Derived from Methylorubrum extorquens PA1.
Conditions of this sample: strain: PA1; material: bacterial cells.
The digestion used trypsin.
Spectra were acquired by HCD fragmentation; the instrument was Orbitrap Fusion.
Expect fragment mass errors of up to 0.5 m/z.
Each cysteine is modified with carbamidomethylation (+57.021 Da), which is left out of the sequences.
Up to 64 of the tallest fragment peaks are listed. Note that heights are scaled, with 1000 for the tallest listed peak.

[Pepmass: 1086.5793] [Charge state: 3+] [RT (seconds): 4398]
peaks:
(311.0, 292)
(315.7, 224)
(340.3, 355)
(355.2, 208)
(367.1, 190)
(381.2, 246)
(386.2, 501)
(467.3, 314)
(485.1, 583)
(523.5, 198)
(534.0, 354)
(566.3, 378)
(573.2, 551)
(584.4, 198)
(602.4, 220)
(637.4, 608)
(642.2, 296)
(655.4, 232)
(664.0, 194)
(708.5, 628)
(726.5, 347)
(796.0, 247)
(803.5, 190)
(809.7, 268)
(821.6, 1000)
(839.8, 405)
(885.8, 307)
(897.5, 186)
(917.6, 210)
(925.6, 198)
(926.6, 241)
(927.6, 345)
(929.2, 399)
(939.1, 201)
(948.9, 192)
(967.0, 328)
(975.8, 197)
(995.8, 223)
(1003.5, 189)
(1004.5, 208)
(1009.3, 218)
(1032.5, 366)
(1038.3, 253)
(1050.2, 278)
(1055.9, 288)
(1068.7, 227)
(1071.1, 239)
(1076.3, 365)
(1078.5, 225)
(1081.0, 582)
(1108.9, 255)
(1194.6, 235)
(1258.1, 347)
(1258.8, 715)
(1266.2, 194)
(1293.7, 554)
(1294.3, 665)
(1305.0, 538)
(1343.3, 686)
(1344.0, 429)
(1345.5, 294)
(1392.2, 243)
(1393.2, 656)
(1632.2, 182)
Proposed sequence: SGETVVVAGIQFLRPGQHVALAAQDAAPEPTK 90%
Chemical formula: C144H233N41O45; Monoisotopic mass: 3256.7204 Da; Error: -1.3 ppm; Cleavages seen: 6 of 31; Order not fixed by the main ion series: S1-E3, T4-V6, G9-H18, V19-P30, T31-K32
Explained peaks: {"1258.1": "y24++", "1293.7": "y25++", "1343.3": "y26++", "995.8": "y29+++", "573.2": "b6", "939.1": "b18++", "1004.5": "b30+++", "1194.6": "y12-NH3", "642.2": "y6 or y13++", "929.2": "y27+++ or b28+++", "1393.2": "y27++ or b28++"}